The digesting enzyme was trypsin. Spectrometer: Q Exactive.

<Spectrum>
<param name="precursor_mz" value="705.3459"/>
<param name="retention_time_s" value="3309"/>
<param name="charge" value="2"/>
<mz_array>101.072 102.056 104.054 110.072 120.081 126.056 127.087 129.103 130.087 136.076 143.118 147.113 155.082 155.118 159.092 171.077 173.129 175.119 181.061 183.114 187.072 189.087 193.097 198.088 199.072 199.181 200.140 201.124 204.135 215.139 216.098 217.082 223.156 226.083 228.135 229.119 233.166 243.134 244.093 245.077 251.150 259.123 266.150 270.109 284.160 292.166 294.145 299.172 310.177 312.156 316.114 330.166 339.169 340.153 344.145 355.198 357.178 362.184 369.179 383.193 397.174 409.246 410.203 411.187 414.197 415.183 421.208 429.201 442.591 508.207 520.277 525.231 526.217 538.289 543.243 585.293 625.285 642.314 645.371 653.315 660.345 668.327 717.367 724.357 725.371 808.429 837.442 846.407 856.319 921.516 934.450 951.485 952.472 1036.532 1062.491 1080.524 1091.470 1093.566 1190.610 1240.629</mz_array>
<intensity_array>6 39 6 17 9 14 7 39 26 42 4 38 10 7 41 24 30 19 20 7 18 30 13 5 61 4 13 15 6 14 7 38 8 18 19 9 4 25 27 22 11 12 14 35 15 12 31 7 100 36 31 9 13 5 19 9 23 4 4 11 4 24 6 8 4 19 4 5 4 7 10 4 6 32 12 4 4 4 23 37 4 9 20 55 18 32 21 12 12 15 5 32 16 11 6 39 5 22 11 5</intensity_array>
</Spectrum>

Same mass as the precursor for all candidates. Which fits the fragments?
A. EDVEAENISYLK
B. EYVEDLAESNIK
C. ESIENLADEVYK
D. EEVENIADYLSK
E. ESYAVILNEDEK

C = ESIENLADEVYK.

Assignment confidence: 99%
Matched peaks: 102.06 -> a1+; 129.10 -> y1-H2O+; 130.09 -> y1-NH3+; 136.08 -> immonium Y; 147.11 -> y1+; 189.09 -> a2+; 199.07 -> b2-H2O+; 217.08 -> b2+; 292.17 -> y2-H2O+; 299.17 -> internal NLA; 310.18 -> y2+; 312.16 -> b3-H2O+; 316.11 -> internal ADE; 330.17 -> b3+; 339.17 -> internal IEN-H2O; 344.15 -> internal DEV; 357.18 -> internal IEN; 409.25 -> y3+; 414.20 -> internal NLAD; 415.18 -> internal ADEV; 429.20 -> internal LADE; 520.28 -> y4-H2O+; 538.29 -> y4+; 653.32 -> y5+; 668.33 -> b6-H2O+; 724.36 -> y6+; 837.44 -> y7+; 934.45 -> y8-NH3+; 951.49 -> y8+; 1080.52 -> y9+
Likely also present: GYPGDLYSQLAAR [z=2] - 175.12 -> y1+; 645.37 -> y6+; 808.43 -> y7+; 921.52 -> y8+; 1093.57 -> y10+